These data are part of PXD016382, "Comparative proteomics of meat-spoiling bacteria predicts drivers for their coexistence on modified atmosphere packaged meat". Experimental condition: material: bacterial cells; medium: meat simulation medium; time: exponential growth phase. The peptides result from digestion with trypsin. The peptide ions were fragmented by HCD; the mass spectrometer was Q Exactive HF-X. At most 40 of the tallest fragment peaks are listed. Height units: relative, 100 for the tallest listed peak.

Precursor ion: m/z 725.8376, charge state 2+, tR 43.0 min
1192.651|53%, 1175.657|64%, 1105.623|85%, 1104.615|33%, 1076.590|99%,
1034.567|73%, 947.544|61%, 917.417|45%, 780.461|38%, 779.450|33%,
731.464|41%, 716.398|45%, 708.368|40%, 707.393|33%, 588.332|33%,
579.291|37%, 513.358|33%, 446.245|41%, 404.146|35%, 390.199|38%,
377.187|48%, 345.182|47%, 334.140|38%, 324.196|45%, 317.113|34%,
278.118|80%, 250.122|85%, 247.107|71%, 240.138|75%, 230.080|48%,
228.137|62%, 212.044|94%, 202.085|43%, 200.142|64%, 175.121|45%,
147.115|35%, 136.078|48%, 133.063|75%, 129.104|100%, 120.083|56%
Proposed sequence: QVIASN[Deamidated]GMDLSSNN
Confidence: 0.80
Next best: none
Precursor neutral mass: 1449.661 Da
Interpreted peaks: y1 (133.063) | a2 (200.142) | b2 (228.137) | y2-NH3 (230.080) | y2 (247.107) | y3-NH3 (317.113) | b3-NH3 (324.196) | y3 (334.140) | y4-NH3 (404.146) | b9 (917.417)